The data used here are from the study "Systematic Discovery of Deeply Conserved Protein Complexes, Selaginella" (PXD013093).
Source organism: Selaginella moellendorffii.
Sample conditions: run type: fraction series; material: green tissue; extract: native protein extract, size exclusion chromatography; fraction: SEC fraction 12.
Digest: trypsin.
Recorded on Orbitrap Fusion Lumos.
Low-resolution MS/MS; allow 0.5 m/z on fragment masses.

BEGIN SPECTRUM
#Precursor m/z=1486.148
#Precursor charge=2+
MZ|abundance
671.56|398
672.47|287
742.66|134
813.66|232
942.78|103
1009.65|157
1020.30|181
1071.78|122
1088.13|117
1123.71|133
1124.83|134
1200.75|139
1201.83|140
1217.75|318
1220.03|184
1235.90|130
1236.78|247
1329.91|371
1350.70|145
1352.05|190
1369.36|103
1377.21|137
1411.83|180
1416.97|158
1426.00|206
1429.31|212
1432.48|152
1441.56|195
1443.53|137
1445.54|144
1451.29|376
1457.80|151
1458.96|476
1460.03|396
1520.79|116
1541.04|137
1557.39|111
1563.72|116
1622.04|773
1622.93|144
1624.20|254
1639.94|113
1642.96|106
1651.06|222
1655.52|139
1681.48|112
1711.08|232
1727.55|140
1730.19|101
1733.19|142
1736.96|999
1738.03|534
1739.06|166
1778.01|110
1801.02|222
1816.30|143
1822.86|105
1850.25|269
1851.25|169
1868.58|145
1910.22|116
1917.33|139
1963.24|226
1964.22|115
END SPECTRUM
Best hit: ENDTYQEELLDYEEEEEAAPDAVAAK
Posterior probability: 90%
Competing matches: none in contention
Modifications: none; Formula: C126H187N29O54; Matched intensity: 49%; Neutral mass: 2970.281 Da; Order not shown by the fragments: E1-E8, P20-K26
Fragment ions: {"y7": 671.56, "y8": 742.66, "y9": 813.66, "y10": 942.78, "b8": 1009.65, "y11": 1071.78, "y12": 1200.75, "b10-H2O": 1217.75, "b10": 1235.90, "y13": 1329.91, "b11": 1350.70, "y14": 1458.96, "y14 isotope": 1460.03, "y15": 1622.04, "y15 isotope": 1622.93, "b13": 1642.96, "y16": 1736.96, "y16 isotope": 1738.03, "y17": 1850.25, "y17 isotope": 1851.25, "y18": 1963.24, "y18 isotope": 1964.22}